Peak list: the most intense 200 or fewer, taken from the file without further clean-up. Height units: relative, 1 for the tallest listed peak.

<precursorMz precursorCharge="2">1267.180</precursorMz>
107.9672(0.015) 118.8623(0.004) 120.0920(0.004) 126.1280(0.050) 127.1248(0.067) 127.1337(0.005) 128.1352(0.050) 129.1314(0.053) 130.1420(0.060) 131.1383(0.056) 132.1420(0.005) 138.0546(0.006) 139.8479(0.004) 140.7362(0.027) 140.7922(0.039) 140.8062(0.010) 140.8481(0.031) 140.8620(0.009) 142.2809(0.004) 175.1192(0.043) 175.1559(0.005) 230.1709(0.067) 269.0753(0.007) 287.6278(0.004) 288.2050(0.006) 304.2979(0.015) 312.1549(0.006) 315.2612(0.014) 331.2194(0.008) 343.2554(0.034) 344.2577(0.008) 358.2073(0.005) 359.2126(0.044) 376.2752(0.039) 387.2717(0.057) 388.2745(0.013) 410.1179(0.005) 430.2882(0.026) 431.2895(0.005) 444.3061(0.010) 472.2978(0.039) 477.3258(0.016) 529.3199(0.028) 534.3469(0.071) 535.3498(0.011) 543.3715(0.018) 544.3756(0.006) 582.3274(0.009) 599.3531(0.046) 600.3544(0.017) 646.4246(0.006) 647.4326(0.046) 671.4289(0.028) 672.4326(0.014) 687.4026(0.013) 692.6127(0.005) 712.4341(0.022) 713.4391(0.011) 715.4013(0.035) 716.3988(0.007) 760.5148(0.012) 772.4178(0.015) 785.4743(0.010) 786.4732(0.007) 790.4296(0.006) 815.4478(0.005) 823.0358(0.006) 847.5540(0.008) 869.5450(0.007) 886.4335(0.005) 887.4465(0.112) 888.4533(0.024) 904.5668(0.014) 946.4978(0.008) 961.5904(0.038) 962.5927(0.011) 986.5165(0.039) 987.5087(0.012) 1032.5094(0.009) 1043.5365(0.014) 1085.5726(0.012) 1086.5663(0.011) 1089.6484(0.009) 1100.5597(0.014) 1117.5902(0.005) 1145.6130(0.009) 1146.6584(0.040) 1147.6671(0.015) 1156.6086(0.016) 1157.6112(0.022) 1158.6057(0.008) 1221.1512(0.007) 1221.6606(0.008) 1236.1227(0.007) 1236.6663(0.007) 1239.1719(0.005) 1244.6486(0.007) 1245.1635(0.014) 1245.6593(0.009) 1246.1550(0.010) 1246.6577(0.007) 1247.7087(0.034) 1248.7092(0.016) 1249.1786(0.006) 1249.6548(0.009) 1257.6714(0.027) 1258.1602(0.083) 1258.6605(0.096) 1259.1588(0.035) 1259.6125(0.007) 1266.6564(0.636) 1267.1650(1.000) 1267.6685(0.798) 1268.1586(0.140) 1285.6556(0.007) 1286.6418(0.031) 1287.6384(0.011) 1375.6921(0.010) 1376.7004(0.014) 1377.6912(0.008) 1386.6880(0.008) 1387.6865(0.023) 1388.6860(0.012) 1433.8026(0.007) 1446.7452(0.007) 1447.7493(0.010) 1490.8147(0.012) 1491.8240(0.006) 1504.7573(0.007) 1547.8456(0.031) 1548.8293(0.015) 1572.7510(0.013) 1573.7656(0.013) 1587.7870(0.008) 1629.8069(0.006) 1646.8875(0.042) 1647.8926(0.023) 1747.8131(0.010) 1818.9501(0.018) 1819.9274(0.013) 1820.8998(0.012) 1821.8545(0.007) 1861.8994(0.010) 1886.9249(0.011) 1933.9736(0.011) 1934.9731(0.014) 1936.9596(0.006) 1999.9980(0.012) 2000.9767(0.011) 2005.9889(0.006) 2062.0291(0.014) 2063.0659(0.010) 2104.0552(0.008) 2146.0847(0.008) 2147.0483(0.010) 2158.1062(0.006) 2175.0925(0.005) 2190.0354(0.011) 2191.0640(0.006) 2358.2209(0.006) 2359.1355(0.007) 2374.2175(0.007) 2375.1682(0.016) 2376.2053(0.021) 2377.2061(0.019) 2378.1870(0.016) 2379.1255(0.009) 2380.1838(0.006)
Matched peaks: 126.13 (tag reporter), 127.12 (tag reporter), 127.13 (tag reporter), 128.14 (tag reporter), 129.13 (tag reporter), 130.14 (tag reporter), 131.14 (tag reporter), 132.14 (tag reporter 13C), 230.17 (cleaved tag), 331.22 (a1), 359.21 (b1), 376.28 (y1), 444.31 (a2), 472.30 (b2), 477.33 (y2), 529.32 (b3), 534.35 (y3), 535.35 (y3 13C), 647.43 (y4), 687.40 (a4), 715.40 (b4), 716.40 (b4 13C), 760.51 (y5), 772.42 (b5), 815.45 (y15-NH3 2+), 847.55 (y6), 887.45 (b6), 888.45 (b6 13C), 904.57 (y7), 961.59 (y8), 962.59 (y8 13C), 986.52 (b7), 1043.54 (b8), 1089.65 (y9), 1100.56 (b9), 1146.66 (y10), 1147.67 (y10 13C), 1247.71 (y11), 1248.71 (y11 13C), 1258.16 (prec-H2O 2+), 1258.66 (prec-H2O 2+ 13C), 1259.16 (prec-H2O 2+ 13C2), 1286.64 (b10), 1287.64 (b10 13C), 1387.69 (b11), 1388.69 (b11 13C), 1433.80 (y12), 1490.81 (y13), 1491.82 (y13 13C), 1547.85 (y14), 1572.75 (b13), 1573.77 (b13 13C), 1629.81 (b14), 1646.89 (y15), 1647.89 (y15 13C), 1818.95 (y17), 1886.92 (b17), 2000.00 (b18), 2062.03 (y19), 2158.11 (b20)
Potential peptides:
1. [TMT6plex]-EIGWGDVGGWTGQGGSILGTK[TMT6plex], 0.99
Chemical formula: C108[13C]8H179N27[15N]2O34 | Calculated mass: 2532.3378 Da | Cleavages seen: 20 of 20 | From protein: ATP-dependent 6-phosphofructokinase, platelet type (Pfkp, P47860) | Organism: Rattus norvegicus | Observed mass: 2532.345 Da | Order taken from the database: none
Apparently also in the isolation window: [TMT6plex]-LSLQNC[Carbamidomethyl]SLTEAGC[Carbamidomethyl]GVLPDVLR, 2+, precursor 1266.16. Ions: 175.12 (y1), 288.21 (y2), 387.27 (y3), 430.29 (b2), 543.37 (b3), 599.35 (y5), 671.43 (b4), 712.43 (y6), 785.47 (b5), 1085.57 (y10), 1145.61 (b8), 1156.61 (y11), 1285.66 (y12), 1446.75 (b11)

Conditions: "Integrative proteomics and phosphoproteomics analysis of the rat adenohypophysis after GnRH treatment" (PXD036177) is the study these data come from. The sample originates from Rattus norvegicus. Sample conditions: material: adenohypophysis; multiplexed conditions: negative control and GnRH (gonadorelin) treated. Enzyme used for proteolysis: trypsin. Instrument used: Q Exactive HF. Fragmentation used: HCD.